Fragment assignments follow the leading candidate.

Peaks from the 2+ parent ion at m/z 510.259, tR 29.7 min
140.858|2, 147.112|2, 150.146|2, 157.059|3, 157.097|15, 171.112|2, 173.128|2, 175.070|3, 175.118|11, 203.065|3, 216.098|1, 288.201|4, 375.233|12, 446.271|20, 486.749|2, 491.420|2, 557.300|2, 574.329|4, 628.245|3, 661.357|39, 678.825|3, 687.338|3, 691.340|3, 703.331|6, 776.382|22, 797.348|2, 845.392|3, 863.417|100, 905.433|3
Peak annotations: 175.12 = y1; 288.20 = y2; 375.23 = y3; 446.27 = y4; 574.33 = y5; 661.36 = y6; 776.38 = y7; 863.42 = y8; 157.10 = b2; 845.39 = b9; 557.30 = y5-NH3; 628.25 = b7-NH3; 175.07 = SD-CO internal; 203.07 = SD internal; 216.10 = SQ internal
Putative peptide: GVSDSQASIR
Estimated confidence: 99%
Other candidates: none close
PTMs: none
Molecular formula: C40H70N14O17
Calculated monoisotopic mass: 1018.5043 Da
Intensity explained: 87%
Order not shown by the fragments: G1-V2

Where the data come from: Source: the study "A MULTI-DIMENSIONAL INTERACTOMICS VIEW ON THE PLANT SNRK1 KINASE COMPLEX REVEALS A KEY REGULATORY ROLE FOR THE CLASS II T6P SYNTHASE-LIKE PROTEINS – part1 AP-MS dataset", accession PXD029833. Origin (species): Arabidopsis thaliana. Enzyme used for proteolysis: trypsin.